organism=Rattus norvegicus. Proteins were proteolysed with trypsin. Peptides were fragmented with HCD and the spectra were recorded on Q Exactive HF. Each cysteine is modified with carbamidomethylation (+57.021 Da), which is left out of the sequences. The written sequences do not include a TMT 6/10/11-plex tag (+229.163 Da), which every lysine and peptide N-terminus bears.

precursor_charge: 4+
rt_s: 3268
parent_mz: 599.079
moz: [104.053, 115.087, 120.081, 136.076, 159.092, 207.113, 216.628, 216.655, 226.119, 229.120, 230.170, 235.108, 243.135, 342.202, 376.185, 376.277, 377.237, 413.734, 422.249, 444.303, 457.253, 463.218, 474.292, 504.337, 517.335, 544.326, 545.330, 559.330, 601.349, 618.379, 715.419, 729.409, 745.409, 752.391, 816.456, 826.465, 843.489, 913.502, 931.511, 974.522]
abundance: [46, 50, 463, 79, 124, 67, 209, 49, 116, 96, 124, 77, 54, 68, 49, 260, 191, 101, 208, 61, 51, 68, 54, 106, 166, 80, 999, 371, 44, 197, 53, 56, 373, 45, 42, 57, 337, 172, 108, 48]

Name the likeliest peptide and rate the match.
1. TIDWVSFVEIMPQNQK [almost certain]

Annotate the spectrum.
y(1) = 376.277, y(2) = 504.337, y(3) = 618.379, y(5) = 843.489, y(5)²⁺ = 422.249, b(2) = 444.303, b(3) = 559.330, b(4) = 745.409, b(6) = 931.511, y(3)-NH3 = 601.349, y(4)-NH3 = 729.409, y(5)-NH3²⁺ = 413.734, b(5)-H2O = 826.465, b(6)-H2O = 913.502, int SF-CO = 207.113, int PQ = 226.119, int ID = 229.120, int SF = 235.108, int EI = 243.135, int VEI = 342.202, int FVE = 376.185, int SFVE = 463.218, imm M = 104.053, imm F = 120.081, imm W = 159.092, whole tag = 230.170

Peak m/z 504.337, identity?
m/z 504.337 = y(2); the last 2 residues (QK), charge 1+.

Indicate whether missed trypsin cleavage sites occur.
Zero.

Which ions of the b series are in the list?
b2, b3, b4 and b6.

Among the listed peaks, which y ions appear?
y1, y2, y3 and y5.